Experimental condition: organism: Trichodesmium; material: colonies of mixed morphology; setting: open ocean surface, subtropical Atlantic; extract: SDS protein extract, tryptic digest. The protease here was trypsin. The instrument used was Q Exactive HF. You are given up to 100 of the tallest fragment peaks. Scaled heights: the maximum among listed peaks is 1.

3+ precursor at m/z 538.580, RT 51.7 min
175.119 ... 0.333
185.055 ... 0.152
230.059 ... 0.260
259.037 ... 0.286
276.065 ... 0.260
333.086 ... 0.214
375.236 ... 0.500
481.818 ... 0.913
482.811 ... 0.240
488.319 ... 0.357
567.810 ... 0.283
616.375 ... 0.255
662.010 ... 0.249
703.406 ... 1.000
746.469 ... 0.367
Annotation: y1 +R (175.119), y3 +LS (375.236), y4 +L (488.319), y5 +Q (616.375), y6 +S (703.406), y10++ (567.810), b2 +C(cam)D (276.065), b3 +G (333.086)
Rank 1: C(cam)DGM(ox)TSDKSQLLSR, probability 0.99
Molecular formula: C62H108N20O26S2 | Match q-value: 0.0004 | Measured neutral mass: 1612.718 Da | Stretches of unproven order: C1-D2, T5-K8, L12-S13